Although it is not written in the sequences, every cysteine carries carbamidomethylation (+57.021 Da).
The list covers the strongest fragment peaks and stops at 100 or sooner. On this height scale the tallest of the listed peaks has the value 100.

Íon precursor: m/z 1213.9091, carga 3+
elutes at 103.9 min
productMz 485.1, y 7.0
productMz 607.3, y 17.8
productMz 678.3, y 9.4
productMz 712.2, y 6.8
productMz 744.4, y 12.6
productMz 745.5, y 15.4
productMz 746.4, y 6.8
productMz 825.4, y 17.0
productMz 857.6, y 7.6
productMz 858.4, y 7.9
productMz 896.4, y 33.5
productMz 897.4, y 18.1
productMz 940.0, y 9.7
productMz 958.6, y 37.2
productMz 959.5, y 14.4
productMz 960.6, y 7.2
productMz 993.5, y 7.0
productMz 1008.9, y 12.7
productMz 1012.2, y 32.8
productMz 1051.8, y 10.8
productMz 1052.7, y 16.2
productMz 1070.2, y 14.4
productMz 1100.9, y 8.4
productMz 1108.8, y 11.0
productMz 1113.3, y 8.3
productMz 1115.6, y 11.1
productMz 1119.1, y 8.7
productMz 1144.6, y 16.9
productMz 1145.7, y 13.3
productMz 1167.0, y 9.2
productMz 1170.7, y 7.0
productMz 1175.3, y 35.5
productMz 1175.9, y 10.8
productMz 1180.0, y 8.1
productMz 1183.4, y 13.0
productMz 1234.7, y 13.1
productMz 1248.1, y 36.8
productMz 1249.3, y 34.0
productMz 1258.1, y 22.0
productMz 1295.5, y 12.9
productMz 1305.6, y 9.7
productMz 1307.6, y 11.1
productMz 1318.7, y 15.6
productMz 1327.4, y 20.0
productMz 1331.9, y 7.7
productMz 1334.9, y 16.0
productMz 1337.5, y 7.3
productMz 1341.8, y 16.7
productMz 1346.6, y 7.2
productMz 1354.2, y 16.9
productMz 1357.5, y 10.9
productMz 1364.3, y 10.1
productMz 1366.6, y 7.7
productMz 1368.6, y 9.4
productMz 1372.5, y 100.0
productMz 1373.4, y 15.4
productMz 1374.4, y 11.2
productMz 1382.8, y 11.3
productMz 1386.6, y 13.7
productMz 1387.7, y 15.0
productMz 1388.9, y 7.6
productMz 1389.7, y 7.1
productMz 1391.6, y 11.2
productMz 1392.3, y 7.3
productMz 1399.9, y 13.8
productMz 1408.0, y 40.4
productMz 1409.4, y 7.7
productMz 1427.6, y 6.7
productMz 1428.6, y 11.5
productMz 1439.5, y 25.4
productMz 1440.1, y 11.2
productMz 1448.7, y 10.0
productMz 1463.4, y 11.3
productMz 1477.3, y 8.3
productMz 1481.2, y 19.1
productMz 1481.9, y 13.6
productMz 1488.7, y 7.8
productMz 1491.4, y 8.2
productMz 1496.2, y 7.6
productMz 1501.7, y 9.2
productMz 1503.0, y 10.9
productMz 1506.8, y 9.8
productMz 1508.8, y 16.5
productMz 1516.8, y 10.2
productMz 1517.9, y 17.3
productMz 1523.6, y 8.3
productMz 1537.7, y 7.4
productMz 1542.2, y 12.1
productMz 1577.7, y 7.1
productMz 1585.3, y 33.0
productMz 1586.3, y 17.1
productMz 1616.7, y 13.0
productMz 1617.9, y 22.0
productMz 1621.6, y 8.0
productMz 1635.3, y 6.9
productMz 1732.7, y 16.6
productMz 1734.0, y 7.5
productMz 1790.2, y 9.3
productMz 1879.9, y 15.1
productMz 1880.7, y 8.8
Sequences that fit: {"DGLLAHAFAPGTGVGGDSHFDDDELWTLGEGQ[Deamidated]VVR": "long shot, 25%", "DGLLAHAFAPGTGVGGDSHFDDDELWTLGEGQVVR at M+1": "long shot, 20%"}
Observed mass: 3638.705 Da
Labelled peaks (best match):
- b6, 607.3
- b7, 678.3
- y7, 745.5
- y7 iso1, 746.4
- b8, 825.4
- y8, 858.4
- b9, 896.4
- b9 iso1, 897.4
- y9, 959.5
- y9 iso1, 960.6
- b10, 993.5
- y17^2+, 1008.9
- b21^2+, 1012.2
- y18^2+, 1052.7
- y21^2+, 1167.0
- b25^2+, 1248.1
- y24^2+, 1295.5
- b14, 1307.6
- b15-H2O, 1346.6
- y26^2+, 1372.5
- b27-H2O^2+, 1382.8
- y12, 1387.7
- y12 iso1, 1388.9
- b27^2+, 1391.6
- y27^2+, 1408.0
- y28^2+, 1481.9
- y15, 1732.7
- y16, 1879.9
- y16 iso1, 1880.7

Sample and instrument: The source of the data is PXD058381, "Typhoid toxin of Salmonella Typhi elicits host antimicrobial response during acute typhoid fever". Species sampled: Homo sapiens. Conditions of this sample: material: blood plasma, immunodepleted of 14 abundant proteins. Protease for the digest: trypsin. The fragmentation method was CID, and the measurements were made on LTQ Orbitrap Elite. Fragment masses are of low resolution, good to about 0.5 m/z.